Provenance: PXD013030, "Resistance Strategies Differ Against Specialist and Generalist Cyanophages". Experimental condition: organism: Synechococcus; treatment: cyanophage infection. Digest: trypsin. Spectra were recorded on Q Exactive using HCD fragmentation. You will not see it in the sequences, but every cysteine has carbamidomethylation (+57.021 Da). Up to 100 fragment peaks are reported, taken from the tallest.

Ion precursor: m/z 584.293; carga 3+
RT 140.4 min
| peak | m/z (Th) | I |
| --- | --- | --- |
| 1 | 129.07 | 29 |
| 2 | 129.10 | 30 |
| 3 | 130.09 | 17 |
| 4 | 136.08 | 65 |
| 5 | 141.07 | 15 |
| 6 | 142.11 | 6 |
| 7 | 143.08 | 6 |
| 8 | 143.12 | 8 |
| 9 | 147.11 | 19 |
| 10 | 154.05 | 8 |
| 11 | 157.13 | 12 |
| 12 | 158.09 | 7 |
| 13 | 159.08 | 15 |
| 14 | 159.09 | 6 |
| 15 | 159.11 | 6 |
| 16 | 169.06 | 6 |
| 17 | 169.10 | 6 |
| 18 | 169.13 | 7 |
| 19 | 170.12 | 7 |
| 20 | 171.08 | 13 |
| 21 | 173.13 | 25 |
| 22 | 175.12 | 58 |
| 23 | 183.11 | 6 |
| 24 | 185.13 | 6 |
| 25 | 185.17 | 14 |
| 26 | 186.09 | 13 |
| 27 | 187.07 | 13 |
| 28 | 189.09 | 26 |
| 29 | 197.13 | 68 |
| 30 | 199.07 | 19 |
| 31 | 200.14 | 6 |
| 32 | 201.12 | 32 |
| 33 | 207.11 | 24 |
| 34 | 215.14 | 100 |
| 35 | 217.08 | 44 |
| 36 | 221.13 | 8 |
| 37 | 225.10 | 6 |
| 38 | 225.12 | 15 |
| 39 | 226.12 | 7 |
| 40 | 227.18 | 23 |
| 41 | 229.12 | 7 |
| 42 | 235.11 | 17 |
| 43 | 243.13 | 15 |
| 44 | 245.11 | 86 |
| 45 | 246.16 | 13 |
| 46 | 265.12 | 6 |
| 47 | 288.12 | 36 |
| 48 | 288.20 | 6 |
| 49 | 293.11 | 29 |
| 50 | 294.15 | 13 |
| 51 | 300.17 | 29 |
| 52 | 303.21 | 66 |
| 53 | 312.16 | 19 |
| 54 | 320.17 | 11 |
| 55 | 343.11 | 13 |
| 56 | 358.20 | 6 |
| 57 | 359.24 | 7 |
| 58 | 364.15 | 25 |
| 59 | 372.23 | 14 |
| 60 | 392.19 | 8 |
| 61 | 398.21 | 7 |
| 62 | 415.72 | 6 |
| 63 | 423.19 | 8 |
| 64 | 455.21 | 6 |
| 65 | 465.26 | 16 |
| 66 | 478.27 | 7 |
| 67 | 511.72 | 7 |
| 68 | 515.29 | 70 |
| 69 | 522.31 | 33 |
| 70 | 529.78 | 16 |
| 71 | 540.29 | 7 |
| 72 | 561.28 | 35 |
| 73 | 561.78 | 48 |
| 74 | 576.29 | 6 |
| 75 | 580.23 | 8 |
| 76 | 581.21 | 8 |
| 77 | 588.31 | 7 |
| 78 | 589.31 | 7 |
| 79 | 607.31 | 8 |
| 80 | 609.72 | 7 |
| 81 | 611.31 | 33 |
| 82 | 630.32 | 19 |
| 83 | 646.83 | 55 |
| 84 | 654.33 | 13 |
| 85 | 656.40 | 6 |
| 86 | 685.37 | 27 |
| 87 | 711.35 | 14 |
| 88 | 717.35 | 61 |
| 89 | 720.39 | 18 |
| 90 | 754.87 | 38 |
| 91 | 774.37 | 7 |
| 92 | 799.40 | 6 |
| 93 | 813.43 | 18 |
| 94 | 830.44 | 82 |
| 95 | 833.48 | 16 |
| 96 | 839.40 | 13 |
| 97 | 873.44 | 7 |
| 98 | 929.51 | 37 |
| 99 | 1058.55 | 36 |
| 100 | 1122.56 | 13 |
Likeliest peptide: EISEAYEVLSDPDKR - 0.90
Modified residues: none
Chemical formula: C75H119N19O29
Intensity explained: 55%
Cleavages seen: 12 of 14
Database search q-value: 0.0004
Precursor neutral mass: 1749.857 Da
Peaks accounted for: y1 (175.12) | y2 (303.21) | y4 (515.29) | y5 (630.32) | y6 (717.35) | y7 (830.44) | y7 2+ (415.72) | y8 (929.51) | y8 2+ (465.26) | y9 (1058.55) | y9 2+ (529.78) | y10 2+ (611.31) | y11 2+ (646.83) | y12 2+ (711.35) | y13 2+ (754.87) | b2 (243.13) | y1-NH3 (158.09) | b2-H2O (225.12) | b3-H2O (312.16) | a2 (215.14) | internal-IS-CO (173.13) | internal-IS-H2O (183.11) | internal-SE-CO (189.09) | internal-SE-H2O (199.07) | internal-IS (201.12) | internal-AY-CO (207.11) | internal-SE (217.08) | internal-EV (229.12) | internal-AY (235.11) | internal-YE-CO (265.12) | internal-SEA (288.12) | internal-YE (293.11) | internal-EAY (364.15) | internal-YEV (392.19) | Y immonium (136.08)